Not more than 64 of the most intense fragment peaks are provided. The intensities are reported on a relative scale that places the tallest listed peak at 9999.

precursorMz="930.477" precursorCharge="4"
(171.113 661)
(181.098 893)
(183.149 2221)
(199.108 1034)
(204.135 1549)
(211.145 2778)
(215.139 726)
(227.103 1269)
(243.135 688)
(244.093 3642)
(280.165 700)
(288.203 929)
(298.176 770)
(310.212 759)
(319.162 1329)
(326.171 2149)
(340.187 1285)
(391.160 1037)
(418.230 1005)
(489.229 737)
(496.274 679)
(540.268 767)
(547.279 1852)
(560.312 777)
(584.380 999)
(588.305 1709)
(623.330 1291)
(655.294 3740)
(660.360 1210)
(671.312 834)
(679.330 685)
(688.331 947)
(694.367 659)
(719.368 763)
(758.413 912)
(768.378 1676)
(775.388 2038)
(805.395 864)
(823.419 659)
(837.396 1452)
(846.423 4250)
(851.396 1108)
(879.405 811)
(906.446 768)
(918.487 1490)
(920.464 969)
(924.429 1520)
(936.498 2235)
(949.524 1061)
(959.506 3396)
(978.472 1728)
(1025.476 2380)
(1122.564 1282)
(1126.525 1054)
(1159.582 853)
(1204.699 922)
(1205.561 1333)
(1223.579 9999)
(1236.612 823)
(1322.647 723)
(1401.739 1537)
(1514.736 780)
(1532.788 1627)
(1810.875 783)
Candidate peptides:
1. ELAPQFHIPWSIPLEAEDIPIVPTTSGTMMELR 0.90
Mods: none
Formula: C169H264N40O50S2
Theoretical neutral mass: 3717.8786 Da
Matched intensity: 45%
Cleavages seen: 12 of 32
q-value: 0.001
Protein match: Inositol hexakisphosphate and diphosphoinositol-pentakisphosphate kinase (Ppip5k2, A0A8C2LI77)
Location: 349-381
Observed mass: 3717.879 Da
Explained peaks: 288.203 y2+, 679.330 y5+, 837.396 y7+, 924.429 y8+, 1025.476 y9+, 1126.525 y10+, 1223.579 y11+, 1322.647 y12+, 1532.788 y14+, 1159.582 y31+++, 243.135 b2+, 823.419 b7+, 936.498 b8+, 1205.561 y11-H2O+, 805.395 b7-H2O+, 918.487 b8-H2O+, 1401.739 b12-H2O+, 215.139 a2+, 280.165 internal-SIP-H2O, 298.176 internal-SIP, 310.212 internal-PIV, 326.171 internal-DIP, 340.187 internal-PLE, 540.268 internal-PLEAE, 623.330 internal-PQFHI, 655.294 internal-PLEAED

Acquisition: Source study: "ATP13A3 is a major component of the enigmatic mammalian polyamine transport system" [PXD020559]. Organism(s): Cricetulus griseus. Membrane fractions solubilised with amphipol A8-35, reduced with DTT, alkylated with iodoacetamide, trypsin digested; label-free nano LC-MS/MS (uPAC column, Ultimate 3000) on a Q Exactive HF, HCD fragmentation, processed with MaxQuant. The sample: strain: CHO cells; material: cells; extract: membrane fraction. Proteins were subjected to digestion with trypsin. The mass spectrometer was Q Exactive HF. The software merged each recognised isotope cluster into one peak at charge 1.